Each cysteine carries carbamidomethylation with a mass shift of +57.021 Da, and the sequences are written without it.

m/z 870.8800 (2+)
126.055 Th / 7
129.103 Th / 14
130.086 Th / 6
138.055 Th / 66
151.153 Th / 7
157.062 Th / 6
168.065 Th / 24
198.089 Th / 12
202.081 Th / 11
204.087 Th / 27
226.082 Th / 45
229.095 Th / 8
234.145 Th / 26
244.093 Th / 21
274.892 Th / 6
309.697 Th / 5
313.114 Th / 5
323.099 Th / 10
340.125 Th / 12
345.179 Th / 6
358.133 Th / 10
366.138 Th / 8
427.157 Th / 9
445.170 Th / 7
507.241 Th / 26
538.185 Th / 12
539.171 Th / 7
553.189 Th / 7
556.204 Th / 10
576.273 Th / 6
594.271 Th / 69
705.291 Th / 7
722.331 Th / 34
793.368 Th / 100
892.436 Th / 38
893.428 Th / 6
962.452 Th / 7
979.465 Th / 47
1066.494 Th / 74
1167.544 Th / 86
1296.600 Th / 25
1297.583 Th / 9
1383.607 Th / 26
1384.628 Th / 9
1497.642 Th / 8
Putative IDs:
#1 (ac)-SNNSETSSVAQSGSESK: 99%
Share of listed intensity explained: 76%
Backbone bonds with an ion: 12 of 16
Stretches of unproven order: S1-N2, G13-E15, S16-K17
Explained peaks:
129.103  y1-18
130.086  y1-17
202.081  NS internal
226.082  b2-18
229.095  NN internal
234.145  y2
244.093  b2
340.125  b3-18
345.179  y3-18
358.133  b3
427.157  b4-18
445.170  b4
507.241  y5
556.204  b5-18
576.273  y6-18
594.271  y6
705.291  y7-17
722.331  y7
793.368  y8
892.436  y9
962.452  y10-17
979.465  y10
1066.494  y11
1167.544  y12
1296.600  y13
1383.607  y14
1497.642  y15

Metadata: This one is from Homo sapiens. Recorded for this sample: strain: OVISE; material: cultured cells; genotype: ARID1A mutant with tet-inducible wild-type ARID1A; treatment: doxycycline (ARID1A induction); dose: 1 µg/ml; time: 96 h; medium: RPMI 1640 with 10% fetal calf serum. The digestion used trypsin. Fragmentation method: HCD.